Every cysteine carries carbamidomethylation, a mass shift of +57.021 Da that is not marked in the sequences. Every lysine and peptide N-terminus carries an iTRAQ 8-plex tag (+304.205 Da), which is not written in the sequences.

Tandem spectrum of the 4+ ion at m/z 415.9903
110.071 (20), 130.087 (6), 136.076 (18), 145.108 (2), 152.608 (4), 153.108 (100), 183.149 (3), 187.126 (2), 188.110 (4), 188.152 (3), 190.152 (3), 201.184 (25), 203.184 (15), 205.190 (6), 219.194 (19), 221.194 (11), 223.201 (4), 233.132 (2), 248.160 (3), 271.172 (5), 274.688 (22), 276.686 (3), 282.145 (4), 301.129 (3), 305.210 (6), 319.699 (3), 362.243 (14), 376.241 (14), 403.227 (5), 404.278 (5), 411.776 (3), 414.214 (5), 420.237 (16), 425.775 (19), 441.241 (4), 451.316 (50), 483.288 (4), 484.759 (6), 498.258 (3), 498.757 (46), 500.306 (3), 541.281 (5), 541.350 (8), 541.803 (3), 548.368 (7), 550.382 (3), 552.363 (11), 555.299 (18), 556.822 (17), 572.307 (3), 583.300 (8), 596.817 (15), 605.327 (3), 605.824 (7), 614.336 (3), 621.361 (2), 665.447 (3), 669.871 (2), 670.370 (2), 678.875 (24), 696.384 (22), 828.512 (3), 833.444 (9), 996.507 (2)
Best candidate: DYLHYITK (prob. 99%)
Modifications: only the fixed ones
Calculated monoisotopic mass: 1659.9446 Da
Mass error: -7.5 ppm
Bond coverage: 7 of 7
Protein match: Small ribosomal subunit protein uS17 N-terminal domain-containing protein (PHATRDRAFT_28562, B7G2U6)
Measured neutral mass: 1659.932 Da
Order not shown by the fragments: none
Interpreted peaks: 451.316 is y1, 552.363 is y2, 276.686 is y2++, 665.447 is y3, 828.512 is y4, 483.288 is y5++, 621.361 is y7++, 420.237 is b1, 583.300 is b2, 696.384 is b3, 833.444 is b4, 996.507 is b5, 498.757 is b5++, 555.299 is b6++, 605.824 is b7++, 596.817 is b7-H2O++, 414.214 is int. YLH, 110.071 is imm(H), 136.076 is imm(Y), 305.210 is tag ion

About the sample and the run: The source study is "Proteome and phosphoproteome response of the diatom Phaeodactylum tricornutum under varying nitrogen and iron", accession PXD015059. This one is from Phaeodactylum tricornutum. Sample conditions: material: cells. For digestion, trypsin was used. MS/MS acquired on LTQ Orbitrap Velos.